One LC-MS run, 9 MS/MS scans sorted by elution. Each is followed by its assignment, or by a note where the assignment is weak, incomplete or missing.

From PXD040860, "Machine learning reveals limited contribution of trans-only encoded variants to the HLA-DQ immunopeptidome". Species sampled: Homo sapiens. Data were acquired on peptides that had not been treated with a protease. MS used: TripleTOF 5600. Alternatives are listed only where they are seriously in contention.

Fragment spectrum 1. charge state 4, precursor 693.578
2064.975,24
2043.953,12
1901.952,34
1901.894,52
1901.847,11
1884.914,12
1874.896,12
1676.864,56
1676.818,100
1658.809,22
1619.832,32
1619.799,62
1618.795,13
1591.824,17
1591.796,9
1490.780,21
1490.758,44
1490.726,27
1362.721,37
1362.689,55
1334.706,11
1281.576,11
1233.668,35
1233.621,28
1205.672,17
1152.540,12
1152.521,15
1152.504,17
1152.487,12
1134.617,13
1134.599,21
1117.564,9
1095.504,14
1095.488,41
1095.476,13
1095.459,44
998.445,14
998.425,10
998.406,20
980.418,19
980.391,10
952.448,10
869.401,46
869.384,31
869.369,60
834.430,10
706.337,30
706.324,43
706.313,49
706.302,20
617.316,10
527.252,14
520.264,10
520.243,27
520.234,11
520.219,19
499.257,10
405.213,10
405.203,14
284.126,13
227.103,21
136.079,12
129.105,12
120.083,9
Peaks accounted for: 405.213 is y3 +RET; 520.234 is y4 +D; 706.313 is y5 +W; 869.384 is y6 +Y; 998.425 is y7 +E; 1095.476 is y8 +P; 1152.504 is y9 +G; 1281.576 is y10 +E; 527.252 is b5; 1134.599 is b10; 1233.668 is b11 +V; 617.316 is b11++; 1362.689 is b12 +E; 1490.758 is b13 +Q; 1619.799 is b14 +E; 1676.818 is b15 +G; 980.418 is y7-H2O; 834.430 is b8-NH3; 1117.564 is b10-NH3; 1658.809 is b15-H2O; 1884.914 is b17-H2O; 499.257 is a5; 1205.672 is a11; 1334.706 is a12; 1591.796 is a14; 284.126 is GEP internal
Potential peptides: {"SPRGEPRAPWVEQEGPEYWDRET": 0.99}
Modified residues: none | Backbone bonds with an ion: 12 of 22 | Observed mass: 2770.283 Da

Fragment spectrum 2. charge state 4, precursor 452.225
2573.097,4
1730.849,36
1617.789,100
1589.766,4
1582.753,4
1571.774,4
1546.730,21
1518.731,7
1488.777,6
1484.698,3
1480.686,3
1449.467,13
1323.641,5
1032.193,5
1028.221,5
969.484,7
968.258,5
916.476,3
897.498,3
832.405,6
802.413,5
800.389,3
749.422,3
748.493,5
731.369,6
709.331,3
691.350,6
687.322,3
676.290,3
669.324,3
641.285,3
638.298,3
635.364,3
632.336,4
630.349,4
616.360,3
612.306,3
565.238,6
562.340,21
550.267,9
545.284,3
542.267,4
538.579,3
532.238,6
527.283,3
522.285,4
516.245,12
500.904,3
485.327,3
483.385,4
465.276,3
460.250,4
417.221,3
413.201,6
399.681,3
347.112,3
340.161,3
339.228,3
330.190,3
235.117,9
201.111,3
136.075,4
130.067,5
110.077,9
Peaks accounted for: 460.250 is y8++; 1571.774 is y14; 235.117 is b2 +HP; 550.267 is b5 +ISD; 687.322 is b6 +H; 1546.730 is b13; 516.245 is b13+++; 1617.789 is b14 +A; 1730.849 is b15 +L; 330.190 is b3-H2O; 417.221 is b4-H2O; 669.324 is b6-H2O; 399.681 is b7-H2O++; 542.267 is b10-H2O++; 800.389 is b14-H2O++; 1518.731 is a13; 1589.766 is a14; 413.201 is PISD internal
Potential peptides: {"HPISDHEATLRCWALG": 0.45, "HPLSDHEATLRCWALG": 0.45}
I/L variants: identical fragment masses.
Observed mass: 1804.871 Da

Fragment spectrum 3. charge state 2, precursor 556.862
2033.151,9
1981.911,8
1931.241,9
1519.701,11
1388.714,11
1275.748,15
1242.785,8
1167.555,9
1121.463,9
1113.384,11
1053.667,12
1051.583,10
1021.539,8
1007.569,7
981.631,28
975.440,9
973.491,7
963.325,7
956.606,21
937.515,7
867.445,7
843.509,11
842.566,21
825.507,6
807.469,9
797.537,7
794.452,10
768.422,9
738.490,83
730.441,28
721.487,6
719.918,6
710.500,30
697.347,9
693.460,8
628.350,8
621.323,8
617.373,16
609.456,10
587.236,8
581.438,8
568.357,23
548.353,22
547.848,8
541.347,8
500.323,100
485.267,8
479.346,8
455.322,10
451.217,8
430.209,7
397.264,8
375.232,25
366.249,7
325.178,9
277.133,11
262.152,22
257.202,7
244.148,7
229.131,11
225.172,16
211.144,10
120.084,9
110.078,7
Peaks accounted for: 375.232 is y3 +SRI; 617.373 is y5 +IE; 730.441 is y6 +L; 843.509 is y7 +I; 956.606 is y8 +L; 609.456 is b5; 738.490 is b6 +E; 825.507 is b7 +S; 981.631 is b8 +R; 366.249 is b3-NH3; 479.346 is b4-NH3; 721.487 is b6-NH3; 581.438 is a5; 547.848 is p-H2O++; 548.353 is p-NH3++
Potential peptides: {"RLILIESRI": 0.99}
Modified residues: none | Backbone bonds with an ion: 8 of 8 | Observed mass: 1111.709 Da

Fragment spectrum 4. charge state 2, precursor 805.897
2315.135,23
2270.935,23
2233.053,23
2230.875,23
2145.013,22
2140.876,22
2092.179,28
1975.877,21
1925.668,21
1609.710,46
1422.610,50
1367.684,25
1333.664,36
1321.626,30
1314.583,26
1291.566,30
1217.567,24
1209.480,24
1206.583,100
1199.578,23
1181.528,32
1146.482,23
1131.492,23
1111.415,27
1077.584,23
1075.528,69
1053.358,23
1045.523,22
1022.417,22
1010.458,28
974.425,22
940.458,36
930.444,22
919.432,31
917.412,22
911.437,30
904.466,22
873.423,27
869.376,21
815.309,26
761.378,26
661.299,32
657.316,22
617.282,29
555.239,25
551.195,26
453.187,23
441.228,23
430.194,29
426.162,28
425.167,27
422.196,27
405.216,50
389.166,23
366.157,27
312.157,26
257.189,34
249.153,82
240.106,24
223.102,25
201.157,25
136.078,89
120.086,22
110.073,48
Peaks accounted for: 761.378 is y7; 1075.528 is y10 +NSL; 405.216 is b3 +YLQ; 1077.584 is b9; 1206.583 is b10 +E; 1321.626 is b11 +D; 661.299 is b11++; 249.153 is a2; 136.078 is Y immonium
Potential peptides: {"YLQMNSLRAEDTAV": 0.90}
Modified residues: none | Backbone bonds with an ion: 6 of 13 | Observed mass: 1609.779 Da

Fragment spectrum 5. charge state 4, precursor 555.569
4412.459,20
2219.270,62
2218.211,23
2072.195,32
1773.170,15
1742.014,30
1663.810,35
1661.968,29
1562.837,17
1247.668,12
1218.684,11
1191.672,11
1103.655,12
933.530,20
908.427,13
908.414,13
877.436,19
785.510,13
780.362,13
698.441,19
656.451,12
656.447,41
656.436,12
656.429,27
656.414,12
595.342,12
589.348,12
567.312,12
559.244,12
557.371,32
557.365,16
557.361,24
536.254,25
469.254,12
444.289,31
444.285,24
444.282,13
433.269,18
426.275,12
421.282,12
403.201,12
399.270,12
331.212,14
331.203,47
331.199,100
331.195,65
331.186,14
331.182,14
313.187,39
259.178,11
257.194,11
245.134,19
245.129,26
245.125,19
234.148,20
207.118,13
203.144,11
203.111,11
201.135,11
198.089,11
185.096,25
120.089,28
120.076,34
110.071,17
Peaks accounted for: 234.148 is y2 +SK; 331.199 is y3 +P; 444.282 is y4 +L; 557.365 is y5 +L; 656.436 is y6 +V; 2072.195 is y20; 245.129 is b2 +FP; 313.187 is y3-H2O; 426.275 is y4-H2O; 2219.270 is p
Potential peptides: {"FPSVLRGGKYAATSQVLLPSK": 0.90}
Modified residues: none | Backbone bonds with an ion: 7 of 20 | Observed mass: 2218.247 Da

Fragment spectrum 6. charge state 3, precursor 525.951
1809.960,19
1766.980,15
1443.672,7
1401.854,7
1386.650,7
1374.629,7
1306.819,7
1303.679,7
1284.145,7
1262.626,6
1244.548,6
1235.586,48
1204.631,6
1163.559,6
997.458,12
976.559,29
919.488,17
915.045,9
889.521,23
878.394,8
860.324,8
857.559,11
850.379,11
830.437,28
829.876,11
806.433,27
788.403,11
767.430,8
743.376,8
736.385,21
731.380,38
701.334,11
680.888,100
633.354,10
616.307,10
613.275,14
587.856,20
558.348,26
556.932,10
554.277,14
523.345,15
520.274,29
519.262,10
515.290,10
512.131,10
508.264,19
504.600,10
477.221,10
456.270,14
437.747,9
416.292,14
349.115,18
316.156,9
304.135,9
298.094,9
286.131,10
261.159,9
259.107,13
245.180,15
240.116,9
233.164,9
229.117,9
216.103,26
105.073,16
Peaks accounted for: 416.292 is y4; 889.521 is y8; 976.559 is y9 +S; 587.856 is y11++ +VV; 680.888 is y13++ +GE; 216.103 is b2 +SQ; 520.274 is p-NH3+++; 286.131 is SCL-H2O internal; 304.135 is SCL internal
Potential peptides: {"SQGEVVSCLEKGLVK": 0.90}
Modified residues: none | Backbone bonds with an ion: 5 of 14 | Observed mass: 1574.831 Da

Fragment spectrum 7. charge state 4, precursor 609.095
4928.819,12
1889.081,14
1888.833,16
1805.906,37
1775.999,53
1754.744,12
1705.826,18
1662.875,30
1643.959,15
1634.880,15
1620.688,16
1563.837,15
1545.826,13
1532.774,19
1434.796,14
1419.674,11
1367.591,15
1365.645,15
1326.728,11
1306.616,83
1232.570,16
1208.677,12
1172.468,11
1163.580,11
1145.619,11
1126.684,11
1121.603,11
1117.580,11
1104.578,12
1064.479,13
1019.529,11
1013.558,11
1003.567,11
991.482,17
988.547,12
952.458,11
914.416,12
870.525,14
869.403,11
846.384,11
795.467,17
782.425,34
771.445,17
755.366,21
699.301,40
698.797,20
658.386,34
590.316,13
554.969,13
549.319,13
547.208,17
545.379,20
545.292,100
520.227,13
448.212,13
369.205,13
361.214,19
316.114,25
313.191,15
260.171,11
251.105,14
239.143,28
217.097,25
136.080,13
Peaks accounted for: 361.214 is y3 +KDV; 545.292 is y5 +PS; 658.386 is y6 +L; 771.445 is y7 +L; 870.525 is y8 +V; 369.205 is b10+++; 1563.837 is b15; 782.425 is b15++; 1662.875 is b16 +V; 554.969 is b16+++; 1775.999 is b17 +L; 1889.081 is b18 +L; 1545.826 is b15-H2O; 313.191 is PSK internal
Potential peptides: {"FPSVLRGGKYAATSQVLLPSKDV": 0.90}
Modified residues: none | Backbone bonds with an ion: 6 of 22 | Observed mass: 2432.351 Da

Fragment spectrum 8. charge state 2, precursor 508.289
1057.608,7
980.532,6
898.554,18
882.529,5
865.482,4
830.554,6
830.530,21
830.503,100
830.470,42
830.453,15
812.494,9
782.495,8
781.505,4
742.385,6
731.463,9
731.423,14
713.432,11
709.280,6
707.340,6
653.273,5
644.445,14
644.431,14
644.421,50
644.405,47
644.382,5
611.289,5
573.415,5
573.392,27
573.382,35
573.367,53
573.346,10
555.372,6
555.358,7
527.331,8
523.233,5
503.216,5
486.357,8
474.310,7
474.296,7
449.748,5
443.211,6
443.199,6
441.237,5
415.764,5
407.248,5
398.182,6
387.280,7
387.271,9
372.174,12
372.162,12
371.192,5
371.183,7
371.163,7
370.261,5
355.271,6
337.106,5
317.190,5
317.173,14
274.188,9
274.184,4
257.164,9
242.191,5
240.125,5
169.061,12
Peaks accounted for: 274.188 is y2 +RV; 387.271 is y3 +I; 486.357 is y4 +V; 573.367 is y5 +S; 644.405 is y6 +A; 830.503 is y7 +W; 415.764 is y7++; 372.162 is b3 +GQW; 443.199 is b4 +A; 742.385 is b7 +SVI; 449.748 is b8++ +R; 257.164 is y2-NH3; 555.358 is y5-H2O; 812.494 is y7-H2O; 407.248 is y7-NH3++; 169.061 is b2-NH3; 611.289 is b6-H2O; 441.237 is b8-NH3++
Potential peptides: {"GQWASVIRV": 0.99}
Modified residues: none | Backbone bonds with an ion: 7 of 8 | Observed mass: 1014.563 Da

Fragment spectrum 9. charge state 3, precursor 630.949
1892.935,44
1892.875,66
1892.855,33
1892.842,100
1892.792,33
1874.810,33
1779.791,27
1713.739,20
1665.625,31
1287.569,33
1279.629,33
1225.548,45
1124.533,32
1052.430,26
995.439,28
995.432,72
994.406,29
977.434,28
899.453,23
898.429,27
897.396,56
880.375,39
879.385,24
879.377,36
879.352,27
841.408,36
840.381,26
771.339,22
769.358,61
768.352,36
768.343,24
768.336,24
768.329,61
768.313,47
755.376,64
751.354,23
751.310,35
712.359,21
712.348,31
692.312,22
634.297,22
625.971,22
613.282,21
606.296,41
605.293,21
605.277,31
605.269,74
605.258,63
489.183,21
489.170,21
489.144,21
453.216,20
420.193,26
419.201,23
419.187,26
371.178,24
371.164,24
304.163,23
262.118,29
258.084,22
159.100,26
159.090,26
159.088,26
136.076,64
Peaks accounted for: 304.163 is y2 +RE; 419.187 is y3 +D; 605.269 is y4 +W; 768.329 is y5 +Y; 994.406 is y7 +PE; 840.381 is b7; 897.396 is b8 +G; 751.310 is y5-NH3; 879.352 is y6-H2O; 879.385 is b8-H2O; 880.375 is b8-NH3; 977.434 is b9-NH3; 769.358 is PWVEQE internal; 136.076 is Y immonium; 159.090 is W immonium
Potential peptides: {"APWVEQEGPEYWDRE": 0.90}
Modified residues: none | Backbone bonds with an ion: 6 of 14 | Observed mass: 1889.825 Da